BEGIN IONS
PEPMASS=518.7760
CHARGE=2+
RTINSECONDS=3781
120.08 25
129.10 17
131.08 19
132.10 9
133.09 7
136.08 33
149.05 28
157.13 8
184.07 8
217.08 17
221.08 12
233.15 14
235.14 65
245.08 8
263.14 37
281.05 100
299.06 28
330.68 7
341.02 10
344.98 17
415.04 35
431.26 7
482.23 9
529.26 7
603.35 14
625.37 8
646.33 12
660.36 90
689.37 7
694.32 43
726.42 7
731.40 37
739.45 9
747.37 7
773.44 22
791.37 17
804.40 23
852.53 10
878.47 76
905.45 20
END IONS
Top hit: SAFQRVDTL
ID confidence: firm, 99%
Close rivals: n/a
Formula: C45H73N13O15
Calculated monoisotopic mass: 1035.5349 Da
Error: +2.4 ppm
Backbone bonds with an ion: 6 of 8
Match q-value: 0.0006
Protein's organism: Homo sapiens
Measured neutral mass: 1035.537 Da
Fragment ions:
- 878.47: y7
- 731.40: y6
- 120.08: immonium F
- 804.40: b7
- 905.45: b8
- 131.08: a2
- 233.15: y2
- 603.35: y5
- 132.10: y1
- 689.37: b6

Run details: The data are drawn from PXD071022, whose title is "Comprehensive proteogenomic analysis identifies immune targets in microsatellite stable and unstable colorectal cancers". Source species: Homo sapiens. Recorded for this sample: material: primary tumor tissue (rectum); clinical group: rectum adenocarcinoma; extract: HLA class I peptides (W6/32 immunoprecipitation). Enzyme field: none; sample not digested. The spectra were recorded on Orbitrap Ascend.